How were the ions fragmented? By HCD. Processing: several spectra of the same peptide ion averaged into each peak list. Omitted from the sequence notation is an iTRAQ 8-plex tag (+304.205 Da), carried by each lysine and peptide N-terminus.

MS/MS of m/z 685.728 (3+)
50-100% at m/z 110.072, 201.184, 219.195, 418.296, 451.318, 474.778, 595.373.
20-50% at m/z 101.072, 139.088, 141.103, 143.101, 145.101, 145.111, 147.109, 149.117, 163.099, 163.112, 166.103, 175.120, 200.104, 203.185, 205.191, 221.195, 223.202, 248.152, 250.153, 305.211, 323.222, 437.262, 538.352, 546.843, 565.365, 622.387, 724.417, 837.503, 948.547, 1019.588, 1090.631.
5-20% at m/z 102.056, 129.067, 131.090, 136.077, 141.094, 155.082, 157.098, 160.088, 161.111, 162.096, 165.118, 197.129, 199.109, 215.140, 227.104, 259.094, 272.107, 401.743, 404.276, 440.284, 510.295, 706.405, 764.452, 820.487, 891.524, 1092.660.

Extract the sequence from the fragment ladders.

The precursor appears at m/z 685.728 with charge 3+; its neutral mass is 2054.162 Da.

Reading from the C-terminal end, the y series starts at water plus a proton (19.018):
y1 451.318: +432.300 = K(+304.21)
y2 538.352: +87.034 = S
y3 595.373: +57.021 = G
y4 724.417: +129.044 = E
y5 837.503: +113.086 = L/I
The last y ion falls 1217.67 short of MH+, which corresponds to a stretch of undetermined residues

The b-ion series, read from the N-terminus, with a start of 1.007 (one proton):
b1 418.296: +417.289 = L/I with the terminal +304.21
b2 565.365: +147.069 = F
b3 622.387: +57.022 = G
b5 820.487: +198.100 = a gap that fits P + T (order open)
b6 891.524: +71.037 = A
b7 948.547: +57.023 = G
b8 1019.588: +71.041 = A
b9 1090.631: +71.043 = A

b 1090.631 plus y 837.503 differs from the neutral mass plus two protons by 128.04 = Q

From these steps alone: LFG[gap 198.100]AGAAQLEGSK. I and L are not distinguished.

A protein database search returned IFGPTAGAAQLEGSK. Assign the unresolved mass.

198.100 = PT (calculated 198.100)
Its calculated mass is 2054.162 Da, and the precursor gives 2054.162.

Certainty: firm, 99%
Fragment assignments:
451.318  y1
538.352  y2
595.373  y3
724.417  y4
837.503  y5
418.296  b1
565.365  b2
622.387  b3
820.487  b5
891.524  b6
948.547  b7
1019.588  b8
1090.631  b9
706.405  y4-H2O
200.104  int. AGA
101.072  Q immonium
102.056  E immonium
305.211  tag ion